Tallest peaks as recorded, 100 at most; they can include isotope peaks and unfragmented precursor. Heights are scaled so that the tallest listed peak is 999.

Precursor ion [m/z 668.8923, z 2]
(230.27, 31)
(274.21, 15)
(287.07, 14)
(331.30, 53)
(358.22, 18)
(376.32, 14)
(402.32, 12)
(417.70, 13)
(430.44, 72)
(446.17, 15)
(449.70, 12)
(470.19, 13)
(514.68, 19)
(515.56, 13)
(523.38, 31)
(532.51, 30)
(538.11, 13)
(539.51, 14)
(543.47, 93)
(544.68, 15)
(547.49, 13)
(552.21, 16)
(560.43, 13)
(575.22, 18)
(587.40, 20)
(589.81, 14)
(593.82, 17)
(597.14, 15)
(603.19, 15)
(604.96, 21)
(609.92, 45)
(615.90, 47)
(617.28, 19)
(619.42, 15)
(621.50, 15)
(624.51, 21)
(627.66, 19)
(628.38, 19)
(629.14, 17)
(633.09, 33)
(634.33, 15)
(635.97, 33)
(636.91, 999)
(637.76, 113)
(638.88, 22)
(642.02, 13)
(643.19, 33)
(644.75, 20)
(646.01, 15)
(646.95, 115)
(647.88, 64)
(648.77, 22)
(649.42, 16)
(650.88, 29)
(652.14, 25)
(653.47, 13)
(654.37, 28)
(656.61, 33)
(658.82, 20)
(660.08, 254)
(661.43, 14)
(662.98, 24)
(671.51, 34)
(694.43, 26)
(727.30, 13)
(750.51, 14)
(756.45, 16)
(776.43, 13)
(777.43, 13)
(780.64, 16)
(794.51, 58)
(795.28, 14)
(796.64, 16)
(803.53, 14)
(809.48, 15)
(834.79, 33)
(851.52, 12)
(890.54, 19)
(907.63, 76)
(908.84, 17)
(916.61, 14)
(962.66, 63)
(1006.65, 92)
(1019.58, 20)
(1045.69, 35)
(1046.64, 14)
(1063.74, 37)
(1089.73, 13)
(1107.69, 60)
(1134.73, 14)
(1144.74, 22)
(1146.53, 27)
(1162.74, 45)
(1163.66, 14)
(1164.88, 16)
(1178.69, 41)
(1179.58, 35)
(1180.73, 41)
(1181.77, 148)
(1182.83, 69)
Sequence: [TMT6plex]-TVIQYQTVR
Chance of being right: 0.99
Elemental formula: C57[13C]4H102N15[15N]O17; Mass error: -1.0 ppm; Explained intensity: 23%; Protein match: CTD nuclear envelope phosphatase 1 (Ctdnep1, Q3TP92); Protein's organism: Mus musculus; Precursor neutral mass: 1335.770 Da; Order not fixed by the main ion series: Y5-Q6
Peak assignments:
794.51  y6
907.63  y7
1006.65  y8
331.30  b1
430.44  b2
543.47  b3
671.51  b4
962.66  b6
1063.74  b7
1162.74  b8
1045.69  b7-H2O
1144.74  b8-H2O
660.08  precursor-H2O^2
1163.66  b8 isotope

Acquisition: The analysed material came from Mus musculus. Recorded for this sample: strain: NIH3T3; material: cell lysate; extract: biotinylated 20(S)-hydroxycholesterol probe pulldown; method: TMT10plex labelling, real-time search. Peptides were produced with trypsin as the protease. MS/MS fragmentation: CID. Fragment m/z values are accurate only to about 0.5.